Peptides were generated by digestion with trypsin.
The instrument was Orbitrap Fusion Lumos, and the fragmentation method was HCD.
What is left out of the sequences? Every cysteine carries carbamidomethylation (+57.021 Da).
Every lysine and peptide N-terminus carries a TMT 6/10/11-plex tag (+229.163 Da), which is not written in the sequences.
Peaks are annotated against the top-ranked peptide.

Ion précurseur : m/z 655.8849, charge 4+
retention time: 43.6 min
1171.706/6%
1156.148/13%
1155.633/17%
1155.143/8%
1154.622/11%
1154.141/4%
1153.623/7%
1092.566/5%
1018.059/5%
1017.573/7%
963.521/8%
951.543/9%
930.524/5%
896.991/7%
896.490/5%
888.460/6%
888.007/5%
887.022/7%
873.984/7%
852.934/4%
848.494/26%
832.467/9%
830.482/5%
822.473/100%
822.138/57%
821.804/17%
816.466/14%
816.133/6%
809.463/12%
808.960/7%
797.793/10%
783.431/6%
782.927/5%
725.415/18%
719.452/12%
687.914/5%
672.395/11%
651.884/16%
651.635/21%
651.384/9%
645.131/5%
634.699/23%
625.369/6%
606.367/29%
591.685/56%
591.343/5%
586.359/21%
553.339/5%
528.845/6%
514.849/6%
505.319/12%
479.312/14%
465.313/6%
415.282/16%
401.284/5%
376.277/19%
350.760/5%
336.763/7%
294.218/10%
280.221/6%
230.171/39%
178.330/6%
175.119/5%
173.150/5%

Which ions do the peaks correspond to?
whole tag (230.171) | b1^2+ (294.218) | b2^2+ (350.760) | y1 (376.277) | b3^2+ (415.282) | b4^2+ (479.312) | y2 (505.319) | b5^2+ (528.845) | b8^3+ (553.339) | b6^2+ (586.359) | b9^3+ (591.685) | y3 (606.367) | b10^3+ (634.699) | prec-18^4+ (651.384) | prec-17^4+ (651.635) | prec-17^4+ isotope (651.884) | b11^3+ (672.395) | y4 (719.452) | y8^2+ (725.415) | y9^2+ (782.927) | y9^2+ isotope (783.431) | y5-18 (830.482) | y10^2+ (832.467) | y5 (848.494) | b9^2+ (887.022) | y11^2+ (896.490) | y11^2+ isotope (896.991) | b10^2+ (951.543) | y6 (963.521) | y7 (1092.566) | b6 (1171.706)

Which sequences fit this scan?
KIEQVDKEDEITEK
Estimated confidence: 99%
Other contenders: none

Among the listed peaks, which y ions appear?
y1, y2, y3, y4, y5, y6, y7, y8, y9, y10 and y11.

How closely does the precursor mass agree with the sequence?
Against the calculated m/z of 655.8858, the error is -1.4 ppm.

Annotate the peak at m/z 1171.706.
m/z 1171.706 is due to b6, that is, the first 6 residues (KIEQVD), charge 1+.

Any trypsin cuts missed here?
n = 2; after K1 and K7.